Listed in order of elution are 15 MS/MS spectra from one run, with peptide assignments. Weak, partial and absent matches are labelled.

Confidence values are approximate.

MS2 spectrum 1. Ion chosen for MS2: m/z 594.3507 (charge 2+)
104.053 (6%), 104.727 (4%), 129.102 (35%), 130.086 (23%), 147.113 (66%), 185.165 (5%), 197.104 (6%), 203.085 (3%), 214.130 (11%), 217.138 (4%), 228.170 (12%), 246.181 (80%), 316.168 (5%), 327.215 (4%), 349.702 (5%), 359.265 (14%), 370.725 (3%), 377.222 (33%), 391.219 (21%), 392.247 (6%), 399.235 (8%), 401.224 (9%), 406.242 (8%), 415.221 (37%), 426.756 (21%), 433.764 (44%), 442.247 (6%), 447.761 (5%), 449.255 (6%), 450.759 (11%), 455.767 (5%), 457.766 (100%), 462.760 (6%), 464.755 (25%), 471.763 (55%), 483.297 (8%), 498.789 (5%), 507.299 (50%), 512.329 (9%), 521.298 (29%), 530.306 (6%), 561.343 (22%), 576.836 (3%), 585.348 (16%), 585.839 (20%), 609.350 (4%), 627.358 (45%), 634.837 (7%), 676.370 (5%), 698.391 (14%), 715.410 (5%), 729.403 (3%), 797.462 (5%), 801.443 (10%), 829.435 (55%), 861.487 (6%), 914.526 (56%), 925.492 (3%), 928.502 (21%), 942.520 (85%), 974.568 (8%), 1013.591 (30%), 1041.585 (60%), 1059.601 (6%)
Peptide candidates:
- GRIGKDAMIVK	99%
Mass error: +1.0 ppm
Fragment assignments:
ion	m/z
imm M	104.053
y1-H2O	129.102
y1-NH3	130.086
y1	147.113
b2-NH3	197.104
int AM	203.085
b2	214.130
y2-H2O	228.170
y2	246.181
int AMI	316.168
b3	327.215
b7^2	349.702
y3	359.265
b8^2	415.221
b9-H2O^2	462.760
b9^2	471.763
b5	512.329
b10^2	521.298
y5	561.343
precursor-H2O^2	585.348
precursor-NH3^2	585.839
b6-H2O	609.350
b6	627.358
y6	676.370
b7	698.391
a8	801.443
b8	829.435
y8	861.487
a9	914.526
b9-NH3	925.492
b9	942.520
y9	974.568
a10	1013.591
b10	1041.585

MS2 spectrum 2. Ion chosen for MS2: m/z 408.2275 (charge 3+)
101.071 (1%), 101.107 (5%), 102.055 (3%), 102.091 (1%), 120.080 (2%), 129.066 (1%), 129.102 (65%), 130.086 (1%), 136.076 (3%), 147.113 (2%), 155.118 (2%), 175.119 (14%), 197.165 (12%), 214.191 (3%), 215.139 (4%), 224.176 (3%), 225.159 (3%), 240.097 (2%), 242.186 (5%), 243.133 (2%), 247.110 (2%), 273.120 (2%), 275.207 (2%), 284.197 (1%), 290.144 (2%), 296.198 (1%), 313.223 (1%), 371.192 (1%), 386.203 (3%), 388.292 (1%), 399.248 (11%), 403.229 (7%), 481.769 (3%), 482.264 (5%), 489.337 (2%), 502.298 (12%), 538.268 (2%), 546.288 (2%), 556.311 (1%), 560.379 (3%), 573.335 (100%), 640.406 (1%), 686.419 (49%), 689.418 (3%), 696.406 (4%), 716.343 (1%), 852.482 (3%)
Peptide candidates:
- LEQYEATLKK	90%
Mass error: +0.1 ppm
Fragment assignments:
ion	m/z
imm Q	101.071
imm K	101.107
imm E	102.055
y1-H2O	129.102
y1-NH3	130.086
imm Y	136.076
y1	147.113
a2	215.139
b2	243.133
y2	275.207
b3	371.192
y3	388.292
y8-H2O^2	481.769
y8-NH3^2	482.264
y4	489.337
y9-H2O^2	546.288
y5	560.379
y6	689.418
y7	852.482
Apparently also in the isolation window: KIAVLDR, charge 2, m/z 407.76; its peaks: y1 175.119, b2 242.186, y2 290.144, b3 313.223, y3 403.229, y4 502.298, y5 573.335, b6 640.406, y6 686.419

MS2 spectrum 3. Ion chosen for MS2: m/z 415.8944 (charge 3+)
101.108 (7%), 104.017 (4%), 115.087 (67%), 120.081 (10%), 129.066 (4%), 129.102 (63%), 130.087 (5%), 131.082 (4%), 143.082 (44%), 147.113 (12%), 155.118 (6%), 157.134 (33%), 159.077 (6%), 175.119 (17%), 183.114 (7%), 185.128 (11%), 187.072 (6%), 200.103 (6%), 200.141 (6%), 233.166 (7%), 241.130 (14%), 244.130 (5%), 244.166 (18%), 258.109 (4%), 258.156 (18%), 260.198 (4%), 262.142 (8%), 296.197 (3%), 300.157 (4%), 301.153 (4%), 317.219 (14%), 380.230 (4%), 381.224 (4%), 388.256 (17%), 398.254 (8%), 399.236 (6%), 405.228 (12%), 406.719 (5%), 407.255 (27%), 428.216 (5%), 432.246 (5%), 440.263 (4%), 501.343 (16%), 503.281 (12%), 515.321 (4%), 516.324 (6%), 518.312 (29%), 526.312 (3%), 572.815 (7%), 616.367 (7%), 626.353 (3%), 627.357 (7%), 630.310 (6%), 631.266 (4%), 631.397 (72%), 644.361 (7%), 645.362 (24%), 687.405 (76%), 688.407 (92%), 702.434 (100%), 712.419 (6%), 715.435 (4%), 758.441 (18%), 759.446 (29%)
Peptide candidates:
- TGEDKVIAAVDK	90%
Mass error: +0.1 ppm
Fragment assignments:
ion	m/z
imm K	101.108
y1-H2O	129.102
y1-NH3	130.087
a2	131.082
y1	147.113
b2	159.077
y2-H2O	244.130
y2	262.142
y4	432.246
y5	503.281
y11^2	572.815
y6	616.367
b6	630.310
y7	715.435
Apparently also in the isolation window: NATKAAGEIAGLK, charge 3, m/z 415.24; its peaks: y2 260.198, y3 317.219, y4 388.256, y5 501.343, y7 687.405, y8 758.441

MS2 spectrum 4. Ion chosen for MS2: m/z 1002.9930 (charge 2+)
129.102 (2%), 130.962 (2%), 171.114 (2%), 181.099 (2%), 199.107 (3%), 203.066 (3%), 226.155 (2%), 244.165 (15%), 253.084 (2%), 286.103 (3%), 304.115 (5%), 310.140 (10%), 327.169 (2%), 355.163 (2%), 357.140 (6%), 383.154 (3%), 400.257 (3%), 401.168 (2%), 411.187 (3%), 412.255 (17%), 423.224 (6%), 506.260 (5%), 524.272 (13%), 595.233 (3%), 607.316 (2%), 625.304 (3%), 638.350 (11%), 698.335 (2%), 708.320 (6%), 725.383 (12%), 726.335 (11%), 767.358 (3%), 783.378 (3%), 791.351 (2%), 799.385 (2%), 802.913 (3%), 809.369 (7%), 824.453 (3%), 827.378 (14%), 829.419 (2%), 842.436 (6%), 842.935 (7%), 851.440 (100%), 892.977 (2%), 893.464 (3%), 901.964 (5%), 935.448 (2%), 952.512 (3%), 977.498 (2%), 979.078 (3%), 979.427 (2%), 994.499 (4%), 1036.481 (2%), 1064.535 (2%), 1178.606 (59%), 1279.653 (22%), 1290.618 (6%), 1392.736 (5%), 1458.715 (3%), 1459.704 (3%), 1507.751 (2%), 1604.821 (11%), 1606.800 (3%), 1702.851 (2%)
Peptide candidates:
- SDTPPDLTPEQVSPEPAPK	99%
Mass error: +1.3 ppm
Fragment assignments:
ion	m/z
y1-H2O	129.102
int TP-CO	171.114
int TP-H2O	181.099
int TP	199.107
b2	203.066
y2-H2O	226.155
y2	244.165
b3-H2O	286.103
b3	304.115
int PPD	310.140
int PEQ	355.163
b4-H2O	383.154
b4	401.168
int DTPP	411.187
y4	412.255
int PPDL	423.224
y5-NH3	524.272
b6-H2O	595.233
y6	638.350
a7	698.335
b7-H2O	708.320
y7	725.383
b7	726.335
a8	799.385
y15^2	802.913
b8-H2O	809.369
y8	824.453
b8	827.378
y16-H2O^2	842.436
y16-H2O^2 isotope	842.935
y16^2	851.440
y17^2	901.964
y9	952.512
y10-NH3	1064.535
y11	1178.606
y12	1279.653
y13	1392.736
y14	1507.751
y15	1604.821

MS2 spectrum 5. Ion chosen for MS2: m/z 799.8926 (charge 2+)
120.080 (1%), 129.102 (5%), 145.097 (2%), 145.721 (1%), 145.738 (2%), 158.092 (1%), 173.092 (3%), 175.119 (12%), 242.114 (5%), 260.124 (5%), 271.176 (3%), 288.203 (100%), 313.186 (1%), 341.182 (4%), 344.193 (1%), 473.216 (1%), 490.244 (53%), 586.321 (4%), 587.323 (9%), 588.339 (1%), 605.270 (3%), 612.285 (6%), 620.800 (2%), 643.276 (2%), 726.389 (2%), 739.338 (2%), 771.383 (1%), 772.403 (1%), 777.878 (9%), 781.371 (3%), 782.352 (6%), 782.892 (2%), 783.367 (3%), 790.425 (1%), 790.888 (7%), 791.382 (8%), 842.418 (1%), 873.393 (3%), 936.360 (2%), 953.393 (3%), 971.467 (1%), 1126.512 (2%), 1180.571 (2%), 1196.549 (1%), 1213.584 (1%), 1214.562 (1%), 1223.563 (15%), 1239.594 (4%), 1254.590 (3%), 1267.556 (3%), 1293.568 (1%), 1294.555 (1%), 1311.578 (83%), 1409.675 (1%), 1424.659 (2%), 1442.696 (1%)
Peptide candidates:
- TASVPNRGCYFDLR	99%
Mass error: +2.2 ppm
Fragment assignments:
ion	m/z
imm F	120.080
a2	145.097
y1-NH3	158.092
b2	173.092
y1	175.119
b3-H2O	242.114
b3	260.124
y2-NH3	271.176
y2	288.203
b4-H2O	341.182
y10-NH3^2	612.285
y10^2	620.800
b7	726.389
precursor-H2O^2	790.888
precursor-NH3^2	791.382
y7	873.393
y9-NH3	1126.512
b11	1196.549
y10-NH3	1223.563
b12-H2O	1293.568
b12-NH3	1294.555
b12	1311.578
y12-NH3	1409.675
b13	1424.659

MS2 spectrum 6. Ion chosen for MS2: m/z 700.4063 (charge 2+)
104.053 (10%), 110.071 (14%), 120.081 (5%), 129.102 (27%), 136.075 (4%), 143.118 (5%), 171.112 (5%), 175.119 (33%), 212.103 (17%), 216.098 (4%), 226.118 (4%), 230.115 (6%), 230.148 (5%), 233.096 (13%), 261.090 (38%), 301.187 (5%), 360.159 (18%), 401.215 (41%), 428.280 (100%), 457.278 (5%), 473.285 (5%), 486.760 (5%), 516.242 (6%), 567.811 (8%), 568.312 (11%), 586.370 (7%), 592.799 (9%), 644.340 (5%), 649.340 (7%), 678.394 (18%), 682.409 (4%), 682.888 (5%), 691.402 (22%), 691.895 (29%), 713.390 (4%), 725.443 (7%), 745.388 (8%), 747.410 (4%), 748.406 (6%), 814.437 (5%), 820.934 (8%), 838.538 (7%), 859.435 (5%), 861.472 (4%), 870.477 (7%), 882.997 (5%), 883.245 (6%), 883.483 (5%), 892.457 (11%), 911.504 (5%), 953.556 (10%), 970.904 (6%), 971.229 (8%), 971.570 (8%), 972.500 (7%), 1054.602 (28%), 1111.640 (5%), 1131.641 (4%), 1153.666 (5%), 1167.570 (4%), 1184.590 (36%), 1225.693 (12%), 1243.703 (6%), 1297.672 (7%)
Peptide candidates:
- GTAVTDIRLAINR	99%
Mass error: +2.7 ppm
Fragment assignments:
ion	m/z
y1	175.119
b3-H2O	212.103
b3	230.115
y7^2	428.280
y4	473.285
y5	586.370
precursor-H2O^2	691.402
precursor-NH3^2	691.895
y6-NH3	725.443
b8	814.437
y7-NH3	838.538
y8-NH3	953.556
y9-NH3	1054.602
b11	1111.640
y10-NH3	1153.666
b12	1225.693

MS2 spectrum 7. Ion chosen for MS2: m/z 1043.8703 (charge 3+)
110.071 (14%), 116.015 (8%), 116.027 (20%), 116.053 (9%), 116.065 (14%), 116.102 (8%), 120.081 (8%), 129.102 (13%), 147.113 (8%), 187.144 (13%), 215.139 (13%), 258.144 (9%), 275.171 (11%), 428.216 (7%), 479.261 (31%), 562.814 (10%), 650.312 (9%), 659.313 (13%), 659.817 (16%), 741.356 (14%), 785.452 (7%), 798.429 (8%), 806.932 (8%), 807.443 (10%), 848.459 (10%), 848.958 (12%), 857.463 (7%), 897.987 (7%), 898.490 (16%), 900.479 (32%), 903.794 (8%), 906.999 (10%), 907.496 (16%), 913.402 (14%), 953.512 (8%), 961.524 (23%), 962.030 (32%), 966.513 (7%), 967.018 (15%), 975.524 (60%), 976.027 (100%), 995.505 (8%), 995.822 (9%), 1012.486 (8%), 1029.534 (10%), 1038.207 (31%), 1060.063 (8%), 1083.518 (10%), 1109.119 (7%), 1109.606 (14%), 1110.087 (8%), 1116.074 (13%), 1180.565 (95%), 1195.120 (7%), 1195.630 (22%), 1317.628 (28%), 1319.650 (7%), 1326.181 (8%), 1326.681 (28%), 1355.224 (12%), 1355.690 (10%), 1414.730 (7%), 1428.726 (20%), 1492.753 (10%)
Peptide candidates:
- TLVESRVDGKNNVTVTVHPAVGDFDGFQK	99%
Mass error: -0.0 ppm
Fragment assignments:
ion	m/z
imm H	110.071
imm F	120.081
y1-H2O	129.102
y1	147.113
a2	187.144
b2	215.139
y2-NH3	258.144
y2	275.171
y4	479.261
y12-H2O^2	650.312
y12^2	659.313
y12^2 isotope	659.817
y6	741.356
b7	785.452
b15-NH3^2	798.429
b15^2	806.932
b16-H2O^2	848.459
b16-NH3^2	848.958
b16^2	857.463
b17-H2O^2	897.987
b17-NH3^2	898.490
b8	900.479
b17^2	906.999
b17^2 isotope	907.496
y8	913.402
b18-H2O^2	966.513
b18-NH3^2	967.018
b18^2	975.524
b18^2 isotope	976.027
y9	1012.486
precursor-NH3^3	1038.207
y10	1083.518
b21^2	1109.119
y11	1180.565
b23^2	1195.120
y12	1317.628
b25^2	1326.181

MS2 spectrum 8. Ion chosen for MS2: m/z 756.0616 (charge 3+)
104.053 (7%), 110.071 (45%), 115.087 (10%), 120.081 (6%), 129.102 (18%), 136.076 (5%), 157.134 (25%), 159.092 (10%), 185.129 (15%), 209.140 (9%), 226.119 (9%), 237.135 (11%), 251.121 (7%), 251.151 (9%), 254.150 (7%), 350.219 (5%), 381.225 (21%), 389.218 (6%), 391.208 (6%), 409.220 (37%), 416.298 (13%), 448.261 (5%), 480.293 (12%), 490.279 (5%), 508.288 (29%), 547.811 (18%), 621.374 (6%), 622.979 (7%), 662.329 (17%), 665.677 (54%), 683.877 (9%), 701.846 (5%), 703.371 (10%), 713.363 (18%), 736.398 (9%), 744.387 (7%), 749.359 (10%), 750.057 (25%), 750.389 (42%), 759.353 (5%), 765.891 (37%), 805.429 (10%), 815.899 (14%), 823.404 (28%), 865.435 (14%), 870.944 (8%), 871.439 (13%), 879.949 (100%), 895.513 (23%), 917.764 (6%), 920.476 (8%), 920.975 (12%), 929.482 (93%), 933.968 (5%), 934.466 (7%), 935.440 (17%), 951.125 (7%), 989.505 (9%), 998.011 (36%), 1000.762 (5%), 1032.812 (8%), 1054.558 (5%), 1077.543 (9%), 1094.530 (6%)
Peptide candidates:
- GTLHVLDSSFDRIYMDRLK	90%
Mass error: +2.4 ppm
Fragment assignments:
ion	m/z
imm M	104.053
imm H	110.071
imm F	120.081
y1-H2O	129.102
imm Y	136.076
int HV-CO	209.140
int HV	237.135
int LH	251.151
b3-H2O	254.150
int LHV	350.219
a4	381.225
b4-H2O	391.208
b4	409.220
y3	416.298
a5	480.293
b5-H2O	490.279
b5	508.288
y8^2	547.811
b6	621.374
y16^3	665.677
y17^3	703.371
b7	736.398
precursor-H2O^3	750.057
precursor-NH3^3	750.389
y12^2	765.891
b8-H2O	805.429
y13^2	823.404
y14-H2O^2	870.944
y14-NH3^2	871.439
y14^2	879.949
y15-H2O^2	920.476
y15-NH3^2	920.975
y15^2	929.482
y16-NH3^2	989.505
y16^2	998.011
y17^2	1054.558

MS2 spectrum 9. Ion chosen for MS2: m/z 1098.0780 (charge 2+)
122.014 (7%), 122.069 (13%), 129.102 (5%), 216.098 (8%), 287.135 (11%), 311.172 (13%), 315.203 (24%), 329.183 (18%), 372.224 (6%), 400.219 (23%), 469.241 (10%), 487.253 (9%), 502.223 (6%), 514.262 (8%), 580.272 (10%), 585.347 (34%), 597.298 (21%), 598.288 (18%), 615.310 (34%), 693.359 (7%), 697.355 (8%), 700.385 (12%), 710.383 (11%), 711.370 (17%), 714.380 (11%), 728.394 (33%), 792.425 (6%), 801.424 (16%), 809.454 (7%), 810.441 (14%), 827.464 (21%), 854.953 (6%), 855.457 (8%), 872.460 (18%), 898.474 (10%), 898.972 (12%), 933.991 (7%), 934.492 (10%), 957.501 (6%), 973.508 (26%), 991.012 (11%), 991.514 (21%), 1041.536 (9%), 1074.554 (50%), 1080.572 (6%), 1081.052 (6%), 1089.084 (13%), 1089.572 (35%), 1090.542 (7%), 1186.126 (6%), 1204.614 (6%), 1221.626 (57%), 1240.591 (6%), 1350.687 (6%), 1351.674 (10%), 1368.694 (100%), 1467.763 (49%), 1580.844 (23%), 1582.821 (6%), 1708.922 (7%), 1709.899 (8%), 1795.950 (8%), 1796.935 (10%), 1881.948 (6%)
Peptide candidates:
- ITNASQLVFFTTATDRNPAK	99%
Mass error: +1.5 ppm
Fragment assignments:
ion	m/z
y1-H2O	129.102
int TN	216.098
int TNA	287.135
b3-H2O	311.172
y3	315.203
b3	329.183
a4	372.224
b4	400.219
b5-H2O	469.241
b5	487.253
y5	585.347
b6-H2O	597.298
b6-NH3	598.288
b6	615.310
b7-H2O	710.383
b7-NH3	711.370
b7	728.394
y7	801.424
b8-H2O	809.454
b8-NH3	810.441
b8	827.464
y15^2	854.953
y15^2 isotope	855.457
y8	872.460
y16^2	898.474
y16^2 isotope	898.972
y17^2	933.991
y17^2 isotope	934.492
b9-NH3	957.501
y9	973.508
y18^2	991.012
y18^2 isotope	991.514
y19^2	1041.536
y10	1074.554
precursor-NH3^2	1089.572
y11	1221.626
y12-H2O	1350.687
y12-NH3	1351.674
y12	1368.694
y13	1467.763
y14	1580.844
y16	1795.950

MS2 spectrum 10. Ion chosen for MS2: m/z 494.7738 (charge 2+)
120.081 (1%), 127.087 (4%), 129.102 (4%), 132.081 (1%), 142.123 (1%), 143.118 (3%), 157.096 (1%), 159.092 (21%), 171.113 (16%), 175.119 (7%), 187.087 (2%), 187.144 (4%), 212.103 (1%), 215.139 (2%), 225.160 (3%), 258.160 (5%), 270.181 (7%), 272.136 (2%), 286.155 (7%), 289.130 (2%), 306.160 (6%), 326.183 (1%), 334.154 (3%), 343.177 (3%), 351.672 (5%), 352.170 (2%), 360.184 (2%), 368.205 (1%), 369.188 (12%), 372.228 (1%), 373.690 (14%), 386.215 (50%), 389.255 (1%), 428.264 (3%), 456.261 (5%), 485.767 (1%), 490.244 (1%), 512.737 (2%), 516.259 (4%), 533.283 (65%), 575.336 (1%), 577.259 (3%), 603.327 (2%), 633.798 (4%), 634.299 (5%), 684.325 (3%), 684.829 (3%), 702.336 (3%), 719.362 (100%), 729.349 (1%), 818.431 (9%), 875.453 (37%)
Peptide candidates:
- LGVWFPNR	99%
Mass error: +4.1 ppm
Fragment assignments:
ion	m/z
imm F	120.081
int GV-CO	129.102
a2	143.118
int GV	157.096
imm W	159.092
b2	171.113
y1	175.119
int PN	212.103
int VW-CO	258.160
b3	270.181
y2-NH3	272.136
int VW	286.155
int WF-CO	306.160
int WF	334.154
int GVW	343.177
y5-NH3^2	351.672
y5^2	360.184
y3-H2O	368.205
y3-NH3	369.188
y3	386.215
a4	428.264
b4	456.261
precursor-H2O^2	485.767
int GVWF	490.244
y4-NH3	516.259
y4	533.283
a5	575.336
b5	603.327
y5-NH3	702.336
y5	719.362
y6	818.431
y7	875.453

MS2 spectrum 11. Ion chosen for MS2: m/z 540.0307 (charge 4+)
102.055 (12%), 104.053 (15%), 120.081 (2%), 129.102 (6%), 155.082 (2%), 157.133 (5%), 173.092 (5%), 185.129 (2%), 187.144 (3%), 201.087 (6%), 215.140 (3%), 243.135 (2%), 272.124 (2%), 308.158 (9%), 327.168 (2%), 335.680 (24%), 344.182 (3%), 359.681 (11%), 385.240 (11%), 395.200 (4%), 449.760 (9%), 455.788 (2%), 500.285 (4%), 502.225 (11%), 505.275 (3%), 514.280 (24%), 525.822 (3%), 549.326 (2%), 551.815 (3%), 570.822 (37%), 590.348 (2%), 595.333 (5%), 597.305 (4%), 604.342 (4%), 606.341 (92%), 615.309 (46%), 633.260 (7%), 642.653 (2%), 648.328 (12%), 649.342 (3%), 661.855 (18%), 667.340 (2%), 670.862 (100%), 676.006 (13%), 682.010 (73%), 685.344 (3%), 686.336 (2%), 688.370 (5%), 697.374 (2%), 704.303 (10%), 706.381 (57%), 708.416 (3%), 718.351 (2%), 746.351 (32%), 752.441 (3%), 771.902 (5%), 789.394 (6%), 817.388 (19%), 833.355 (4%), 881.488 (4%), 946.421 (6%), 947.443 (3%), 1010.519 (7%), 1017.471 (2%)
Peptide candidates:
- ITREDMAEAIEELRRPLD	99%
Mass error: +1.9 ppm
Fragment assignments:
ion	m/z
imm E	102.055
imm M	104.053
int AI-CO	157.133
int AE-CO	173.092
int AI	185.129
a2	187.144
int AE	201.087
b2	215.140
int IE	243.135
int AEA	272.124
b5^2	308.158
y3	344.182
y6^2	385.240
y7^2	449.760
b4	500.285
int TRED	502.225
y8-H2O^2	505.275
y8^2	514.280
y9^2	570.822
b5-H2O	597.305
y10^2	606.341
b5	615.309
y16^3	648.328
y11-H2O^2	661.855
y11^2	670.862
y17^3	682.010
y12-H2O^2	697.374
y12^2	706.381
a6	718.351
b6	746.351
y6-NH3	752.441
y13^2	771.902
a7	789.394
b7	817.388
y7-NH3	881.488
y8-NH3	1010.519
b9	1017.471

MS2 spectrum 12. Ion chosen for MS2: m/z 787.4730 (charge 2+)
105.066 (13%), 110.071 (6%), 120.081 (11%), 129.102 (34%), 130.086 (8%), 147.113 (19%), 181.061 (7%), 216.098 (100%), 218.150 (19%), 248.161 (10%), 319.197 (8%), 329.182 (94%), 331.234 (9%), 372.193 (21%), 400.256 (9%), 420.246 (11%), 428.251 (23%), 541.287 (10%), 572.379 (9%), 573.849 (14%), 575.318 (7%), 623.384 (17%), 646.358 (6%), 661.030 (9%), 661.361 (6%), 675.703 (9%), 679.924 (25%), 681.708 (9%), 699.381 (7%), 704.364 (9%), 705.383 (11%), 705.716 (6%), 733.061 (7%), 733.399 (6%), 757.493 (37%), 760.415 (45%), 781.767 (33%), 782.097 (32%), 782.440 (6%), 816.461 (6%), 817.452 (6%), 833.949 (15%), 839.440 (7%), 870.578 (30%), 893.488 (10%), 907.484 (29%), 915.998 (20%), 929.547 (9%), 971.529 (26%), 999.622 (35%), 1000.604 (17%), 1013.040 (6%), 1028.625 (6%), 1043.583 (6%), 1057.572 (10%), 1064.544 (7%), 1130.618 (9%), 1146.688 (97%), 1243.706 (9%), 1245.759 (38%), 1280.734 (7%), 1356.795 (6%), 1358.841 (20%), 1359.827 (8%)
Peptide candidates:
- SQLVFELGKQLLAK	99%
Mass error: +4.8 ppm
Fragment assignments:
ion	m/z
imm F	120.081
y1-H2O	129.102
y1-NH3	130.086
y1	147.113
b2	216.098
y2	218.150
b3	329.182
y3	331.234
a4	400.256
b4	428.251
y5	572.379
y10^2	573.849
b5	575.318
y11^2	623.384
y12^2	679.924
b6	704.364
y7	757.493
b7	817.452
y8	870.578
y9	999.622
b10	1130.618
y10	1146.688
b11	1243.706
y11	1245.759
b12	1356.795
y12	1358.841

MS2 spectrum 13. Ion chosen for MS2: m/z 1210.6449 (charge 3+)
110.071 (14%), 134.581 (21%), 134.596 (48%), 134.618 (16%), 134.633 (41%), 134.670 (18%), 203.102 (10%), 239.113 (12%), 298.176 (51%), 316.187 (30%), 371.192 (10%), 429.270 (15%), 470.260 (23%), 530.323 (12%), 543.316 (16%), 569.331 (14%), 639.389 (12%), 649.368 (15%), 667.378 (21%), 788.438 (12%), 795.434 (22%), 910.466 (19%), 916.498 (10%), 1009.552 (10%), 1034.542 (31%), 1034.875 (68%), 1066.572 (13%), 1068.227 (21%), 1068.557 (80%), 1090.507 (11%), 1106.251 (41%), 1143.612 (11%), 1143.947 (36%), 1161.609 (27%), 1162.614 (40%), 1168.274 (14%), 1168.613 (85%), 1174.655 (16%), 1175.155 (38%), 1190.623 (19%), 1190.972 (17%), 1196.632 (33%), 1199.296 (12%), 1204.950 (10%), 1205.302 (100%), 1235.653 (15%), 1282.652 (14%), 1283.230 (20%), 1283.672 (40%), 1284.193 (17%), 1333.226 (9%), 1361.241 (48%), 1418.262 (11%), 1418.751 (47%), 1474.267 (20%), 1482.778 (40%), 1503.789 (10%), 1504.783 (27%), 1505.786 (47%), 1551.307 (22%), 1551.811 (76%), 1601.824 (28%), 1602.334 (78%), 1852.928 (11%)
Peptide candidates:
- TTLITHQDGVTDAFLTTGRVLVEPGWQAVYGRK	90%
Mass error: +3.5 ppm
Fragment assignments:
ion	m/z
imm H	110.071
b2	203.102
b3-H2O	298.176
b3	316.187
b4	429.270
b5	530.323
a6	639.389
b6-H2O	649.368
b6	667.378
b7	795.434
b8	910.466
b10	1066.572
y10	1161.609
y21^2	1174.655
y21^2 isotope	1175.155
precursor-NH3^3	1204.950
b12	1282.652
b24^2	1283.672
y26^2	1418.262
b28^2	1504.783
Apparently also in the isolation window: AGEIVVFAQPVVSNIANGNEVYK, charge 2, m/z 1209.64; its peaks: b4 371.192, b5 470.260, b6 569.331, y14 1503.789

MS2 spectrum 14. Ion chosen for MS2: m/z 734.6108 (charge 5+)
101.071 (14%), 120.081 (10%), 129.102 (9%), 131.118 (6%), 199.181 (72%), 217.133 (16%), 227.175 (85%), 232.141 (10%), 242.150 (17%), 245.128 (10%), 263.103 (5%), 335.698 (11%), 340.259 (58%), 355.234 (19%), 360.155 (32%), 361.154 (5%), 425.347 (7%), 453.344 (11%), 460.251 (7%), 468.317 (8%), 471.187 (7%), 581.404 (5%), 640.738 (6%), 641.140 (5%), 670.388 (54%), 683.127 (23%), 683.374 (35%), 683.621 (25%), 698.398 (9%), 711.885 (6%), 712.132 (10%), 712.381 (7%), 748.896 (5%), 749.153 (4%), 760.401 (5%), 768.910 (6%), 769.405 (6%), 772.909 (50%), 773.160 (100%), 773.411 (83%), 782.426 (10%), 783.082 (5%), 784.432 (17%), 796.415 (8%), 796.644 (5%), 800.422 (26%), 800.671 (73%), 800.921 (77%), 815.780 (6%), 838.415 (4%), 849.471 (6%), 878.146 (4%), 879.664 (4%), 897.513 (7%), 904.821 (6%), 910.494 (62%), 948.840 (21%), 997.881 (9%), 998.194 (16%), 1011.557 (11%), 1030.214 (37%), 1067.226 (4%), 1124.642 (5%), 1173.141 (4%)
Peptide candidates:
- LILIQPFDPSTVHDIGRAINESKLNLNPLVEGR	99%
Mass error: +3.4 ppm
Fragment assignments:
ion	m/z
imm Q	101.071
imm F	120.081
a2	199.181
b2	227.175
y2	232.141
y6^2	335.698
b3	340.259
int LIQ	355.234
int PFD	360.155
a4	425.347
b4	453.344
y4	460.251
int ILIQ	468.317
b5	581.404
y6	670.388
y19^3	698.398
y21^3	782.426
y7	784.432
y24^3	878.146
y8	897.513
y25^3	910.494
y26^3	948.840
y9	1011.557
y28^3	1030.214
b10	1124.642
y21^2	1173.141

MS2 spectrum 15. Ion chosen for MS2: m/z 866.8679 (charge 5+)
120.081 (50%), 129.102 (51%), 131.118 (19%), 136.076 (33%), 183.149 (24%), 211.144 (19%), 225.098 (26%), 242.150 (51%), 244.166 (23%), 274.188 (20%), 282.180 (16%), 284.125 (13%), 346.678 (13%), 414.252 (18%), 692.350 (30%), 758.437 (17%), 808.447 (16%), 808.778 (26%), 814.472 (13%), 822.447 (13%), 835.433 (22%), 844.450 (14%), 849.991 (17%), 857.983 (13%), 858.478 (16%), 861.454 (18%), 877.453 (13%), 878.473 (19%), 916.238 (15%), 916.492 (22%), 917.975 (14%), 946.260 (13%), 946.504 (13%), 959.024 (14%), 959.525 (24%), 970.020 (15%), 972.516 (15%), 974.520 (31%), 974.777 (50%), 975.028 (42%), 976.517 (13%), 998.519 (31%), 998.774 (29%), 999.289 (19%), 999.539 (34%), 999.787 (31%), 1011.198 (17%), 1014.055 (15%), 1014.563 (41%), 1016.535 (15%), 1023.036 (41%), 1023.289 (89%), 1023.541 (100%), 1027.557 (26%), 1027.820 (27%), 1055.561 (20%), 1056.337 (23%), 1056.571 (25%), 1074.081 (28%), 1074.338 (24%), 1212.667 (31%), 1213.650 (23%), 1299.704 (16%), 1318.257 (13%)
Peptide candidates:
- LQVDVDVRNLFPATEKLDGCTVSMALYDAAGKLVEPVKPK	60%
Fragment assignments:
ion	m/z
imm F	120.081
y1-H2O	129.102
imm Y	136.076
b2	242.150
y2	244.166
y15^2	814.472
y16^2	849.991
y25^3	878.473
y18^2	959.024
y18^2 isotope	959.525
y29^3	1011.198
b18^2	1027.557
b11	1299.704

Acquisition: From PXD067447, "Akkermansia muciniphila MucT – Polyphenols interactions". The sample originates from Akkermansia muciniphila ATCC BAA-835. Conditions of this sample: strain: MucT (ATCC BAA-835); material: cells; medium: basal medium; treatment: vehicle control; time: 12 h. Protein digestion was performed with trypsin. Setup: Orbitrap Exploris 480, HCD.